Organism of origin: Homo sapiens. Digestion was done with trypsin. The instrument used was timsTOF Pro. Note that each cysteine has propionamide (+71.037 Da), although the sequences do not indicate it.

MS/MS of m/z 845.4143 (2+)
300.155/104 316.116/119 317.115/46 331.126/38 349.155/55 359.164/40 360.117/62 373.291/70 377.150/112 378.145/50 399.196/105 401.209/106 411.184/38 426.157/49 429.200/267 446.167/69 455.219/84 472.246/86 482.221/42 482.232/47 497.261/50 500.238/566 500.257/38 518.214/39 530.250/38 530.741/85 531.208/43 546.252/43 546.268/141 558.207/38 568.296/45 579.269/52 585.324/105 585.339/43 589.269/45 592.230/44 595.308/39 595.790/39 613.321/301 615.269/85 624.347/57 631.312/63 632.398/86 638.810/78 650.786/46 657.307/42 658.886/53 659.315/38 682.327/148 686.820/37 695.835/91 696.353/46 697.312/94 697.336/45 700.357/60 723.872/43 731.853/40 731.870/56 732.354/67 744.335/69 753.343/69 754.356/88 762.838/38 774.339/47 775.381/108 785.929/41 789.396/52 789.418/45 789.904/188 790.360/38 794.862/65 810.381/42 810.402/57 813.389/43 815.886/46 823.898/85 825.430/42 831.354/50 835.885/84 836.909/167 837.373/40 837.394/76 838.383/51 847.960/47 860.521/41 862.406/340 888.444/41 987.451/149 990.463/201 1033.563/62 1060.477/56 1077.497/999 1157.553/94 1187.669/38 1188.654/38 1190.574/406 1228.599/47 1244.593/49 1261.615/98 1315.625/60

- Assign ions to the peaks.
  1077.497 → y9
500.238 → b5
1190.574 → y10
862.406 → y7
613.321 → b6
429.200 → b4
990.463 → y8
546.268 → y4
316.116 → int(DEA)
775.381 → y6
399.196 → y3
585.324 → a6
300.155 → b3
1261.615 → y11
695.835 → y12^2
530.741 → y9-NH3^2
753.343 → y13^2
744.335 → y13-H2O^2
631.312 → y11^2
700.357 → b7
810.402 → b8-H2O
1060.477 → y9-NH3
1244.593 → y11-NH3
657.307 → y5-NH3
482.221 → b5-H2O
595.308 → b6-H2O
595.790 → y10^2
530.250 → y9-H2O^2
411.184 → b4-H2O
686.820 → y12-H2O^2

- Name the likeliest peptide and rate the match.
  ALDEAISQSTQFHDK (0.99)

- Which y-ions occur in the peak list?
  y3, y4, y6, y7, y8, y9, y10, y11, y12 and y13.